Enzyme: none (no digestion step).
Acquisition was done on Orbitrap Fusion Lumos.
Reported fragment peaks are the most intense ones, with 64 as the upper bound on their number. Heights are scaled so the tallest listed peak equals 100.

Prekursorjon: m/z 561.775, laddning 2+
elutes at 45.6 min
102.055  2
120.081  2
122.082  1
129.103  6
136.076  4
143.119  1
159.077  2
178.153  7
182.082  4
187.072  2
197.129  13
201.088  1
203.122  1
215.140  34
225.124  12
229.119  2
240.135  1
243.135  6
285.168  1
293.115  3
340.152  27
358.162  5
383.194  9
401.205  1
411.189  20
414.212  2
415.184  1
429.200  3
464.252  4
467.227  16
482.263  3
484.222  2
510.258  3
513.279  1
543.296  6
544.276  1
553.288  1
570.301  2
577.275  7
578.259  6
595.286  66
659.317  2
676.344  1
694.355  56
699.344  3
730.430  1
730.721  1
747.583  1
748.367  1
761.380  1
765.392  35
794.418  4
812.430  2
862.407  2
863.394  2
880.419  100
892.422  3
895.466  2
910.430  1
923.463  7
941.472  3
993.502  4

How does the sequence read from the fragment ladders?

Neutral precursor mass: 1121.535 Da, from m/z 561.775 at charge 2+.

The y series is read from the C-terminus and starts from water plus a proton (19.018):
y1 182.082: +163.064 = Y
y3 467.227: +285.145 = possibly E + R, or V + W (order not shown)
y4 595.286: +128.059 = Q
y5 694.355: +99.069 = V
y6 765.392: +71.037 = A
y7 880.419: +115.027 = D
y8 993.502: +113.083 = L/I
The whole peptide (MH+) lies 129.04 above the last y ion, matching E

b series from the N-terminal end, starting value H+ (1.007):
b2 243.135: +242.128 = possibly E + L/I, or K + N (order not shown)
b3 358.162: +115.027 = D
b4 429.200: +71.038 = A
b? 812.430: +383.230 = unidentified residues
b? 941.472: +129.042 = E
What is left from the last b ion to MH+ less water: 163.06 = Y

b 812.430 plus y 467.227 differs from the neutral mass plus two protons by 156.11 = R

The spectrum is assigned to ELDAVQREY, calculated mass 1121.535 Da. Caveat: nothing in these steps tells L from I.

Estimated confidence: very high
Ions assigned:
880.42 y7
595.29 y4
694.36 y5
765.39 y6
215.14 a2
340.15 b3-H2O
411.19 b4-H2O
467.23 y3
225.12 b2-H2O
923.46 b8-H2O
577.28 y4-H2O
243.14 b2
578.26 y4-NH3
358.16 b3
993.50 y8
182.08 y1
794.42 b7-H2O
136.08 Imm-Y
429.20 b4
510.26 b5-H2O
941.47 b8
293.12 y2-H2O
187.07 DA internal
102.06 a1
159.08 DA-CO internal
862.41 y7-H2O
414.21 QRE internal
229.12 LD internal
812.43 b7
863.39 y7-NH3
401.21 a4
676.34 y5-H2O
748.37 y6-NH3
513.28 VQRE internal
285.17 QR internal